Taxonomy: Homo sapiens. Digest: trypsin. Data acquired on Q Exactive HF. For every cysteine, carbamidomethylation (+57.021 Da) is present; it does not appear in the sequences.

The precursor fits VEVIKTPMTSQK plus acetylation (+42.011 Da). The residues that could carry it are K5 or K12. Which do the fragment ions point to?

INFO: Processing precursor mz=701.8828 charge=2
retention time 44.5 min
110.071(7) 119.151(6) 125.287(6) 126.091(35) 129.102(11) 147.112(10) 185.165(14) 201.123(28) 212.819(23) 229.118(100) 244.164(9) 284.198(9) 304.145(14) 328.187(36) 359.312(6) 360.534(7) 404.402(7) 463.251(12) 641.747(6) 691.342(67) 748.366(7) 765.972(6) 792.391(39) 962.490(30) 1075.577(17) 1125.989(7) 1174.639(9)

The ions y4 at 463.251, y6 at 691.342 and y7 at 792.391 fit K5 and not K12. Localized to K5: VEVIK[Acetyl]TPMTSQK.

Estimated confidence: almost certain, 99%
Assignments:
229.12 → b2
691.34 → y6
792.39 → y7
328.19 → b3
126.09 → imm K(ac)-NH3
962.49 → y8
201.12 → a2
1075.58 → y9
463.25 → y4
129.10 → y1-H2O
147.11 → y1
1174.64 → y10
284.20 → IK[Acetyl] internal